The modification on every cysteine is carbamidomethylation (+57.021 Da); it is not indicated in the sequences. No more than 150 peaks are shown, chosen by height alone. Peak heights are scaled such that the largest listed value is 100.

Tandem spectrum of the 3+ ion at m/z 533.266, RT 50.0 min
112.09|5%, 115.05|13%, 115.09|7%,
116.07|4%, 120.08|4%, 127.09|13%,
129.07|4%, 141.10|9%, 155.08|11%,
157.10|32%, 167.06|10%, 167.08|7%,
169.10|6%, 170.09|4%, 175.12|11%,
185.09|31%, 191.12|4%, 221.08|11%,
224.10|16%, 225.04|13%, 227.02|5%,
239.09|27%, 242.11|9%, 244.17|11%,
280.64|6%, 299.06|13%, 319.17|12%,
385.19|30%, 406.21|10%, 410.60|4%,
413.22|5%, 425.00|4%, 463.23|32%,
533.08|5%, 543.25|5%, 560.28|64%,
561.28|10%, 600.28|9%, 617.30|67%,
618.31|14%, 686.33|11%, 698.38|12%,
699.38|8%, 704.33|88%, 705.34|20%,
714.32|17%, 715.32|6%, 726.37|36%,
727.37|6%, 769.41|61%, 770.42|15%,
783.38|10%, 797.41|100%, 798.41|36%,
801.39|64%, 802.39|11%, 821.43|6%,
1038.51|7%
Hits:
1) GGGGRPPFAPSGPGSGSR, probability 99%
Modifications: none
Chemical formula: C67H104N24O22
Theoretical neutral mass: 1596.7757 Da
Explained intensity: 84%
From protein: Uncharacterized protein (CHLRE_06g254600v5, A0A2K3DM91)
Location: 187-204
Stretches of unproven order: G3-R5, P6-F8, G16-S17
Assignments: 112.09 = R-NH3 immonium, 115.05 = b2, 120.08 = F immonium, 127.09 = int GP-CO, 141.10 = int AP-CO, 155.08 = int GP, 157.10 = int PS-CO, 167.08 = int PS-H2O, 169.10 = int AP, 175.12 = y1, 185.09 = int PS, 224.10 = int PSG-H2O, 242.11 = int PSG, 280.64 = y6 2+, 319.17 = y3, 385.19 = b5, 406.21 = y4, 413.22 = int PPFA, 463.23 = y5, 543.25 = y6-NH3, 560.28 = y6, 561.28 = y6 13C, 600.28 = y7-NH3, 617.30 = y7, 618.31 = y7 13C, 698.38 = a8, 699.38 = a8 13C, 704.33 = y8, 705.34 = y8 13C, 726.37 = b8, 727.37 = b8 13C, 769.41 = a9, 770.42 = a9 13C, 783.38 = y9-H2O, 797.41 = b9, 798.41 = b9 13C, 801.39 = y9, 802.39 = y9 13C, 1038.51 = b12

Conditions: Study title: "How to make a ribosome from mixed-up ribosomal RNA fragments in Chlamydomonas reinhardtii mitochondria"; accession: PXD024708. This one is from Chlamydomonas reinhardtii. Proteolysis was carried out with trypsin. MS instrument: Q Exactive.